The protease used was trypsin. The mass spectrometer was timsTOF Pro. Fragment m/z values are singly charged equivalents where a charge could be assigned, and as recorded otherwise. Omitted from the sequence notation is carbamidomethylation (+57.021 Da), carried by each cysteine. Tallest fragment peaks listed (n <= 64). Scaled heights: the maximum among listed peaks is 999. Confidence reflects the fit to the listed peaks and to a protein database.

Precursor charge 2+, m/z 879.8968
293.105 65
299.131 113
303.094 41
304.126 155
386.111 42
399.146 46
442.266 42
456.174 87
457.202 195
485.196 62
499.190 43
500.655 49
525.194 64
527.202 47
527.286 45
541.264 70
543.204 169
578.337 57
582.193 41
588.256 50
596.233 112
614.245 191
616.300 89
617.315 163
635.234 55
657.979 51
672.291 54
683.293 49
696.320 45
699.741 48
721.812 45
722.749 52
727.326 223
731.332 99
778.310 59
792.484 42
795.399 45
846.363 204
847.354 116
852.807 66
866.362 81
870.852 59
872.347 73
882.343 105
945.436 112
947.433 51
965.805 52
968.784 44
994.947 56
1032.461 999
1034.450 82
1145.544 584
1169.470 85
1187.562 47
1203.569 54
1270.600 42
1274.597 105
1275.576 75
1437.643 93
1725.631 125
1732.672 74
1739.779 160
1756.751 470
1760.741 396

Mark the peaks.
616.300 [y5] | 731.332 [y6] | 846.363 [y7] | 945.436 [y8] | 1032.461 [y9] | 1145.544 [y10] | 1274.597 [y11] | 1437.643 [y12] | 485.196 [b4] | 614.245 [b5] | 727.326 [b6] | 304.126 [b3-H2O] | 596.233 [b5-H2O] | 456.174 [internal YYE] | 543.204 [internal SYYE]

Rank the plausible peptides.
ASYYEISVDDGPWEK - 99%

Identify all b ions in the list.
b4, b5 and b6.

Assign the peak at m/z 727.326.
At m/z 727.326 the ion is b6, which denotes the first 6 residues (ASYYEI), charge 1+.